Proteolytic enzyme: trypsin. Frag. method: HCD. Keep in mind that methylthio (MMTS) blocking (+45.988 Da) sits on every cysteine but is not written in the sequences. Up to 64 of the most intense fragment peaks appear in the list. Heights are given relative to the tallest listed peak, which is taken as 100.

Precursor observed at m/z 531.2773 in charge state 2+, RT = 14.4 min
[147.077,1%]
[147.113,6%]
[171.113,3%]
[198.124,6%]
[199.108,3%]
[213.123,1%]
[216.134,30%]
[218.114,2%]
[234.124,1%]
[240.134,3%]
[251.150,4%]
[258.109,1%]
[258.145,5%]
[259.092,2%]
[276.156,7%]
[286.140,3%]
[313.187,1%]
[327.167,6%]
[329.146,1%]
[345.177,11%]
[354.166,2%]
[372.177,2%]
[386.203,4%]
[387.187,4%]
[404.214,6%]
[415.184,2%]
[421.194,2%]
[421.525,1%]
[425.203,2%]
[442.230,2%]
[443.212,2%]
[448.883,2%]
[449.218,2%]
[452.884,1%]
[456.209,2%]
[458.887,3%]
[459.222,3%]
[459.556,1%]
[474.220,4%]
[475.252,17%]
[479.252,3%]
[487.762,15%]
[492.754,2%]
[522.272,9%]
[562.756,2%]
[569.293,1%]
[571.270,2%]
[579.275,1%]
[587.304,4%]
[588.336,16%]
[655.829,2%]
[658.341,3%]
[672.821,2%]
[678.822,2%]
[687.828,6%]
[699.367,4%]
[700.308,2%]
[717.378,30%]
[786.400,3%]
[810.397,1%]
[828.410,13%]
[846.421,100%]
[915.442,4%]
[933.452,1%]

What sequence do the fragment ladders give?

Taking the precursor at m/z 531.2773 with its charge of 2+, we get a neutral mass of 1060.540 Da.

y ladder, starting at 19.018 for water plus a proton, read from the C-terminus:
y1 147.113: +128.095 = K
y2 276.156: +129.043 = E
y3 404.214: +128.058 = Q
y4 475.252: +71.038 = A
y5 588.336: +113.084 = L/I
y6 717.378: +129.042 = E
y7 846.421: +129.043 = E
Whole peptide (MH+) minus the last y ion: 215.13 = tentatively K + S, order unknown

For the b series, read from the N-terminus and start from a proton (1.007):
b2 216.134: +215.127 = tentatively K + S, order unknown
b3 345.177: +129.043 = E
b4 474.220: +129.043 = E
b5 587.304: +113.084 = L/I
b6 658.341: +71.037 = A
b7 786.400: +128.059 = Q
b8 915.442: +129.042 = E
Last b ion to MH+ minus water: 128.09 = K

Together the steps give {215.127}EELAQEK, with each open stretch written as its mass. Each L may be isoleucine.

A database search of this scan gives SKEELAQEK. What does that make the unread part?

- SK: calculated 215.127, observed 215.127
Whole peptide: calculated 1060.540 Da, measured 1060.540.

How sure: confident
Peak assignments: 147.113 (y1+), 198.124 (b2-H2O+), 199.108 (b2-NH3+), 216.134 (b2+), 258.109 (int QE), 258.145 (y2-H2O+), 259.092 (int EE), 276.156 (y2+), 313.187 (int LAQ), 327.167 (b3-H2O+), 329.146 (int AQE), 345.177 (b3+), 354.166 (int EEL-H2O), 372.177 (int EEL), 386.203 (y3-H2O+), 387.187 (y3-NH3+), 404.214 (y3+), 442.230 (int ELAQ), 443.212 (int EELA), 449.218 (b8-H2O++), 456.209 (b4-H2O+), 474.220 (b4+), 475.252 (y4+), 479.252 (y8-NH3++), 487.762 (y8++), 522.272 (parent-H2O++), 569.293 (b5-H2O+), 587.304 (b5+), 588.336 (y5+), 658.341 (b6+), 699.367 (y6-H2O+), 717.378 (y6+), 786.400 (b7+), 828.410 (y7-H2O+), 846.421 (y7+), 915.442 (b8+)